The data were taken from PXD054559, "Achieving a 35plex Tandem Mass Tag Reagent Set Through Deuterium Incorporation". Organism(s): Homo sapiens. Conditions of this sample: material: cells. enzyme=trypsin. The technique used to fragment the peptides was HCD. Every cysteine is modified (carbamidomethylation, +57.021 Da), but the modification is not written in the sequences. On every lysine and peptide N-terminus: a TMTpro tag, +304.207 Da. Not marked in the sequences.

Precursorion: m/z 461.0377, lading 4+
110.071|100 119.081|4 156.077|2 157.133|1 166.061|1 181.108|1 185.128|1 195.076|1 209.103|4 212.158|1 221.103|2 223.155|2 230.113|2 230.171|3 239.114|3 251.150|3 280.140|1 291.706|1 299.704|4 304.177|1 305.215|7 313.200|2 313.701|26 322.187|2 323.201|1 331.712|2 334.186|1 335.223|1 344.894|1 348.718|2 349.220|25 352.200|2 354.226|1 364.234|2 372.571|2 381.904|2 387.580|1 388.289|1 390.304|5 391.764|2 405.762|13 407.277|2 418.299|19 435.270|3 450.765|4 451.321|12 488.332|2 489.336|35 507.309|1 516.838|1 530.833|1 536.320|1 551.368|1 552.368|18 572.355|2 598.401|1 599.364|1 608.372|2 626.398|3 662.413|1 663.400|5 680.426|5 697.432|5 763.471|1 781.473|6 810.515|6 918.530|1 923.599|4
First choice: LAHALLHTQTK
Conf.: 99%
Elemental formula: C71[13C]14H143N19[15N]4O21; Calculated mass: 1840.1180 Da; Precursor error: +2.0 ppm; Share of listed intensity explained: 89%; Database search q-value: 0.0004; Protein: Rab3 GTPase-activating protein non-catalytic subunit (RAB3GAP2, Q9H2M9); Protein's organism: Homo sapiens; Neutral mass: 1840.122 Da
Matched peaks: 110.071 H immonium; 157.133 int. AL-CO; 181.108 int. AH-CO; 185.128 int. AL; 209.103 int. AH; 221.103 int. HT-H2O; 223.155 int. LH-CO; 230.113 int. TQ; 239.114 int. HT; 251.150 int. LH; 280.140 int. AHA; 305.215 whole tag; 313.701 b(3)++; 322.187 int. HAL; 331.712 y(3)-H2O++; 334.186 int. LHT-H2O; 349.220 b(4)++; 352.200 int. LHT; 354.226 b(7)+++; 364.234 int. LLH; 390.304 a(1)+; 405.762 b(5)++; 418.299 b(1)+; 435.270 int. HALL; 450.765 y(5)-H2O++; 451.321 y(1)+; 489.336 b(2)+; 507.309 y(6)-H2O++; 530.833 b(7)++; 552.368 y(2)+; 572.355 b(8)-H2O++; 598.401 a(3)+; 599.364 y(8)-H2O++; 608.372 y(8)++; 626.398 b(3)+; 662.413 y(3)-H2O+; 663.400 y(3)-NH3+; 680.426 y(3)+; 697.432 b(4)+; 763.471 y(4)-H2O+; 781.473 y(4)+; 810.515 b(5)+; 918.530 y(5)+; 923.599 b(6)+